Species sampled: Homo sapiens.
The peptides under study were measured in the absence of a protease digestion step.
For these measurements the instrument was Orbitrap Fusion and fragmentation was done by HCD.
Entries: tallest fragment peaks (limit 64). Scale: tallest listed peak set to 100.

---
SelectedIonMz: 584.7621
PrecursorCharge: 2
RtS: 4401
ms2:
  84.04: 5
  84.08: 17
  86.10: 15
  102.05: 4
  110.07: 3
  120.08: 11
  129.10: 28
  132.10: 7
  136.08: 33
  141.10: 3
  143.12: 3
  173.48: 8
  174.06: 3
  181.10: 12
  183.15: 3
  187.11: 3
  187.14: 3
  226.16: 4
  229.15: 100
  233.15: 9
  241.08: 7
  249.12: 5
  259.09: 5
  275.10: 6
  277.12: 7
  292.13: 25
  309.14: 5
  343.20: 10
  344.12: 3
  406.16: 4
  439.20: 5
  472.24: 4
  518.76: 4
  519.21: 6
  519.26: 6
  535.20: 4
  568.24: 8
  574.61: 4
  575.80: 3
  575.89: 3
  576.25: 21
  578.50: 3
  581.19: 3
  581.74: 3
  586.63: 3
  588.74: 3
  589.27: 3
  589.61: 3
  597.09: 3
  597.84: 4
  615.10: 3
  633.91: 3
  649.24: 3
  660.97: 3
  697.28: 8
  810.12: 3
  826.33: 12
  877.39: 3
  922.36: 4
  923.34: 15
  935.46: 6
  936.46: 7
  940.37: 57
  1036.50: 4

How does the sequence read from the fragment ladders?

With m/z 584.7621 and charge 2+, the precursor has a neutral mass of 1167.510 Da.

Here is the y series, read from the C-terminus and starting from water plus a proton (19.018):
y1 132.10: +113.08 = L/I
y2 229.15: +97.05 = P
y3 343.20: +114.05 = N
y4 472.24: +129.04 = E
y(n) 877.39: +405.15 = a gap, left open
From the last y ion to the intact peptide (MH+): 291.13 = possibly Q + Y

Take a proton (1.007) as the start and read the b series from the N-terminus:
b2 292.13: +291.12 = possibly Q + Y
b3 439.20: +147.07 = F
b4 568.24: +129.04 = E
b5 697.28: +129.04 = E
b6 826.33: +129.05 = E
b7 940.37: +114.04 = N
Interval from the last b ion to the full peptide (MH+ less H2O): 210.14 = possibly L/I + P

Putting the steps together: (291.12 Da)FEEENPL. This is not a full sequence. Leu and Ile weigh the same, so both are written L.

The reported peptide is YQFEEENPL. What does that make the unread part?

The gap of 291.12 is YQ, calculated 291.122.
Calculated mass 1167.508 Da; observed 1167.510 Da.

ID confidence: high
Ions assigned: y1 = 132.10, y2 = 229.15, y3 = 343.20, y4 = 472.24, y7 = 877.39, b2 = 292.13, b3 = 439.20, b4 = 568.24, b5 = 697.28, b6 = 826.33, b7 = 940.37, b2-NH3 = 275.10, b7-H2O = 922.36, b7-NH3 = 923.34, p-NH3++ = 576.25, internal EE-H2O = 241.08, internal FE-CO = 249.12, internal EE = 259.09, internal FE = 277.12, internal FEE = 406.16, internal FEEE = 535.20, E-H2O immonium = 84.04, L/I immonium = 86.10, E immonium = 102.05, F immonium = 120.08, Y immonium = 136.08